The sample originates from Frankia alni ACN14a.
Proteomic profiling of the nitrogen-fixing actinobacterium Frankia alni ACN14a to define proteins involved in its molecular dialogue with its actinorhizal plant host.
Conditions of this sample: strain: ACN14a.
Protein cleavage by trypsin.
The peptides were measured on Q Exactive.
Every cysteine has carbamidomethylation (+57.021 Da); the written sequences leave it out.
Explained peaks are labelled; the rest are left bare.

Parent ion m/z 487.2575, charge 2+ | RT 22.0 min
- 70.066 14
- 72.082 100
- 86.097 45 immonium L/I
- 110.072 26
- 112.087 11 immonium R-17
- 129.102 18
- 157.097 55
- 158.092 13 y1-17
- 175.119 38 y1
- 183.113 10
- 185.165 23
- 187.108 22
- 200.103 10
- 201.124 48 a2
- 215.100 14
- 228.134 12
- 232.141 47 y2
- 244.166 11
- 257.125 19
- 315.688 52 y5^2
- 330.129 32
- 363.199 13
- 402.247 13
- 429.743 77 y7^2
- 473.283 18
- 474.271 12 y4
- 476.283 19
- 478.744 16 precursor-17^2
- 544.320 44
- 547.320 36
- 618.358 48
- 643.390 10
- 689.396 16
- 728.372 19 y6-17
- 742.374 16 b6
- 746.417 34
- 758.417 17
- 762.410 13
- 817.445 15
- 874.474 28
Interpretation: DLDRLEGR
Match confidence: 99%
Calculated mass: 972.4989 Da
Backbone bonds with an ion: 5 of 7
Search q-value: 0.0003
Source protein: DUF1704 domain-containing protein (FRAAL5442, Q0REN3)
Taxon: Frankia alni
Precursor neutral mass: 972.500 Da
Order not shown by the fragments: L2-D3, L5-E6
Probable co-eluting peptide: VGAGAAALSTR (2+), giving 157.097 -> b2; 228.134 -> b3; 363.199 -> y3; 476.283 -> y4; 547.320 -> y5; 618.358 -> y6; 689.396 -> y7; 746.417 -> y8; 874.474 -> y10